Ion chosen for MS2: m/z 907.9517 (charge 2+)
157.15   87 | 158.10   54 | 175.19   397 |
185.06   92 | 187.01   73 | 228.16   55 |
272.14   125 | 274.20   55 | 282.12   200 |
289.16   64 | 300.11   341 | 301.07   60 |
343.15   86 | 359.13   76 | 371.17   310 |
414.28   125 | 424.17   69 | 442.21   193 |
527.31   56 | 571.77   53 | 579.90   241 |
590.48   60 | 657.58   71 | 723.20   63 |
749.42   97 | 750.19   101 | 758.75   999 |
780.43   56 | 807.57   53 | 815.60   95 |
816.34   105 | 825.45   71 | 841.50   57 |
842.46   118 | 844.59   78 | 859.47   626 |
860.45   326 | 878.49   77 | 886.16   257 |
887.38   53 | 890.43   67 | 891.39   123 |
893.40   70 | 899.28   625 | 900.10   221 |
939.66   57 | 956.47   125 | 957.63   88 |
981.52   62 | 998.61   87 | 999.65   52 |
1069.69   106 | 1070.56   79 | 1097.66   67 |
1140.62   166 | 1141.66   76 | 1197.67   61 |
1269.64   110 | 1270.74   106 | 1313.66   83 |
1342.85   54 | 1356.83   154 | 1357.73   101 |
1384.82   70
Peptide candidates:
#1 PSDAASEAARPATSTLNR (high)
PTMs: none | Molecular formula: C73H123N25O29 | Calculated monoisotopic mass: 1813.8919 Da | Mass error: -1.7 ppm | Share of listed intensity explained: 66% | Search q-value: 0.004 | Protein match: Eukaryotic translation initiation factor 4 gamma 1 (EIF4G1, Q04637) | Neutral mass: 1813.889 Da
What each peak is: [(175.19, "y1"), (289.16, "y2"), (590.48, "y5"), (859.47, "y8"), (758.75, "y15++"), (185.06, "b2"), (300.11, "b3"), (371.17, "b4"), (442.21, "b5"), (956.47, "b10"), (527.31, "b11++"), (841.50, "y8-H2O"), (842.46, "y8-NH3"), (998.61, "y9-NH3"), (1140.62, "y11-NH3"), (1269.64, "y12-NH3"), (749.42, "y15-H2O++"), (282.12, "b3-H2O"), (424.17, "b5-H2O"), (343.15, "a4"), (414.28, "a5"), (1197.67, "a13"), (157.15, "a2 or y1-H2O"), (272.14, "a3 or y2-NH3"), (899.28, "prec-H2O++"), (860.45, "y8 isotope"), (957.63, "b10 isotope"), (999.65, "y9-NH3 isotope"), (1141.66, "y11-NH3 isotope"), (1270.74, "y12-NH3 isotope")]

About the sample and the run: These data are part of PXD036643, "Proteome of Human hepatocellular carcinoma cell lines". Source species: Homo sapiens. Cells lysed in T-PER with sonication, FASP trypsin digestion, high-pH reversed-phase tip fractionation into six fractions; nanoLC C18 80-min gradient on Orbitrap Fusion Lumos, DDA with HCD and ion-trap MS2. Sample details: run type: fraction series; strain: HCCLM3; material: cultured cells; health: hepatocellular carcinoma; medium: DMEM with 10% fetal bovine serum; extract: whole-cell lysate tryptic peptides, high-pH reversed-phase fractionated; fraction: 3. Peptides were produced with trypsin as the protease. The fragmentation method was HCD. Fragments were measured at unit resolution, so match them within 0.5 m/z.